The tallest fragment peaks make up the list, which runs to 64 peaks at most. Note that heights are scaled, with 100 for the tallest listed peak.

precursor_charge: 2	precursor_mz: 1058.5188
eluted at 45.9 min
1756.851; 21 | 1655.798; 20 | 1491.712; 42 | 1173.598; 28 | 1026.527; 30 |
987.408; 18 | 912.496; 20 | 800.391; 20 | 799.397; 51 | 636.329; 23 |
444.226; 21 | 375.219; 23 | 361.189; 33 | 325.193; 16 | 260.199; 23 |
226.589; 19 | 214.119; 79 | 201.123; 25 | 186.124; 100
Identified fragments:
186.124 → a2
214.119 → b2
260.199 → y2
361.189 → b3
375.219 → y3
444.226 → b4-H2O
636.329 → y5
799.397 → y6
912.496 → y7
1026.527 → y8
1173.598 → y9
1491.712 → y12
Putative peptide: NVFTYGNFFNIYNFDLK - confident
Monoisotopic mass: 2115.0102 Da; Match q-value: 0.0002; Neutral mass: 2115.023 Da

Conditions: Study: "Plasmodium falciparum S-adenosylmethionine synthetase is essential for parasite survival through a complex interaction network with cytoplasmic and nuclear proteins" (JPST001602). Sample details: organism: Plasmodium falciparum; strain: NF54; extract: streptavidin pull-down of biotinylated proteins; method: nanoLC-MS/MS Orbitrap Exploris 480 DDA positive mode. Protein digestion was performed with trypsin. MS/MS fragmentation: HCD.